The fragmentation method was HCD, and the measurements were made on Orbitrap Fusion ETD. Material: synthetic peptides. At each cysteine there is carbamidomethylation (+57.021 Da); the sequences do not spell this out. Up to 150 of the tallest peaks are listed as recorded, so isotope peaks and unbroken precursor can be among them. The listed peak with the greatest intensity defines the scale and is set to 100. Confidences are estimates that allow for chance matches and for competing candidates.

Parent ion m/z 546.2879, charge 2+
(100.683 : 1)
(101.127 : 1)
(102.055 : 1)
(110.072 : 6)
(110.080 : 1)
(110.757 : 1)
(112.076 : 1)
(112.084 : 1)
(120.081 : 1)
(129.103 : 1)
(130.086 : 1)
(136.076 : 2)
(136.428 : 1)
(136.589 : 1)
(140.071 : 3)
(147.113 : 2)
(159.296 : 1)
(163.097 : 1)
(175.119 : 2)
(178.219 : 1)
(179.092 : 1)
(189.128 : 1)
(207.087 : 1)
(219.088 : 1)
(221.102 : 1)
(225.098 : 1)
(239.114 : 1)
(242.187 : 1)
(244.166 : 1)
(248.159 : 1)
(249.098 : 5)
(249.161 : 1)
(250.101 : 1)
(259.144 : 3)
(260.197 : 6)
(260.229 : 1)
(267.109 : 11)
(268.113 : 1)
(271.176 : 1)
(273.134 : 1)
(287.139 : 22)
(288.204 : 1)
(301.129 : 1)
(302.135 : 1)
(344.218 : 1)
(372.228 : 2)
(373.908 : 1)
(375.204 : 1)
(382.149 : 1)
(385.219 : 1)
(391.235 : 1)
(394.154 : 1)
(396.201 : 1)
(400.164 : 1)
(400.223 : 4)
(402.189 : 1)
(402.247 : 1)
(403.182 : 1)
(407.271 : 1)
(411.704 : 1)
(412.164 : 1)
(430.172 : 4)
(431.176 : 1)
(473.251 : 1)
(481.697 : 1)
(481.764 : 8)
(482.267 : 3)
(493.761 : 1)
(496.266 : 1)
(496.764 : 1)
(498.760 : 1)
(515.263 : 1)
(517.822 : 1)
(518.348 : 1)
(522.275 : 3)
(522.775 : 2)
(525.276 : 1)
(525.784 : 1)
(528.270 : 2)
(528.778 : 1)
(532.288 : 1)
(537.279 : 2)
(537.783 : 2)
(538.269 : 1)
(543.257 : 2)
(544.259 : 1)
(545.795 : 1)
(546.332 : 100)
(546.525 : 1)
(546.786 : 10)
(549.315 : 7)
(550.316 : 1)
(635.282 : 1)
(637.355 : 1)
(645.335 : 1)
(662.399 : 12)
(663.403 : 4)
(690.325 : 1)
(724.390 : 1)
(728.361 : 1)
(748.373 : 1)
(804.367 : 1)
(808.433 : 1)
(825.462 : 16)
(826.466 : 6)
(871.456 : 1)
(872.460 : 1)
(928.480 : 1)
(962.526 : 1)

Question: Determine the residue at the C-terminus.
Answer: R, that is, arginine.

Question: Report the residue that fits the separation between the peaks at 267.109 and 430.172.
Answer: Taking the difference yields 163.063, in agreement with tyrosine (Y), residue mass 163.063.

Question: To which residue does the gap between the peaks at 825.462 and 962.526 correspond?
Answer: The two peaks differ by 137.064; this matches histidine (H), residue mass 137.059.

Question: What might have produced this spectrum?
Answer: (+42.01)-SHYLFNLR
Confidence: 85%

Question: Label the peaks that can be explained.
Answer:
m/z 175.119: y1+ +R
m/z 288.204: y2+ +L
m/z 402.247: y3+ +N
m/z 549.315: y4+ +F
m/z 662.399: y5+ +L
m/z 825.462: y6+ +Y
m/z 962.526: y7+ +H
m/z 481.764: y7++
m/z 267.109: b2+ +(+42.01)-SH
m/z 430.172: b3+ +Y
m/z 543.257: b4+ +L
m/z 690.325: b5+ +F
m/z 804.367: b6+ +N
m/z 271.176: y2-NH3+
m/z 385.219: y3-NH3+
m/z 532.288: y4-NH3+
m/z 808.433: y6-NH3+
m/z 473.251: y7-NH3++
m/z 249.098: b2-H2O+
m/z 412.164: b3-H2O+
m/z 102.055: a1+
m/z 239.114: a2+
m/z 515.263: a4+
m/z 537.279: parent-H2O++
m/z 273.134: int. HY-CO
m/z 301.129: int. HY
m/z 375.204: int. LFN
m/z 538.269: int. YLFN
m/z 110.072: Imm-H
m/z 120.081: Imm-F
m/z 136.076: Imm-Y
m/z 250.101: b2-H2O+ M+1
m/z 268.113: b2+ M+1
m/z 302.135: int. HY M+1
m/z 431.176: b3+ M+1
m/z 482.267: y7++ M+1
m/z 537.783: parent-H2O++ M+1
m/z 544.259: b4+ M+1
m/z 550.316: y4+ M+1
m/z 663.403: y5+ M+1
m/z 826.466: y6+ M+1

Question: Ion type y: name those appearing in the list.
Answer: y1, y2, y3, y4, y5, y6 and y7.